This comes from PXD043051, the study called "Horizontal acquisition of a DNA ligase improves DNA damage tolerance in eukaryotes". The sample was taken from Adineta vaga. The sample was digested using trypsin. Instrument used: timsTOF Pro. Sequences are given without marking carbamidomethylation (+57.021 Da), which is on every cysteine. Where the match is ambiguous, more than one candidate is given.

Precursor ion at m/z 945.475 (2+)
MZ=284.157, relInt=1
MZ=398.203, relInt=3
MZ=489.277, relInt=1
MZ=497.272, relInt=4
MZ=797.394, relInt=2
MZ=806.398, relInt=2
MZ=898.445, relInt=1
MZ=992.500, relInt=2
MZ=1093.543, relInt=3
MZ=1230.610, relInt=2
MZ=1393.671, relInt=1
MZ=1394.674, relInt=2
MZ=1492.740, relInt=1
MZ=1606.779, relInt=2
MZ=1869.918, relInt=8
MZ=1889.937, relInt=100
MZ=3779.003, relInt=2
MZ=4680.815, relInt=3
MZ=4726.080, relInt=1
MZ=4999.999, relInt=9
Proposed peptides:
  [Acetyl]-AAVNVYHTSVTTDNLSR	near certain
Modifications: acetylation on the N-terminus
Calculated monoisotopic mass: 1888.9279 Da
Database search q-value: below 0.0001
Measured neutral mass: 1888.935 Da
Residues whose order the peaks leave open: A1-V3, S9-V10, T11-D13, N14-R17
Identified fragments: b3 284.157, b4 398.203, y4 489.277, b5 497.272, b7 797.394, y7 806.398, b8 898.445, y9 992.500, y10 1093.543, y11 1230.610, y12 1393.671, y12 isotope 1394.674, y13 1492.740, y14 1606.779, precursor 1889.937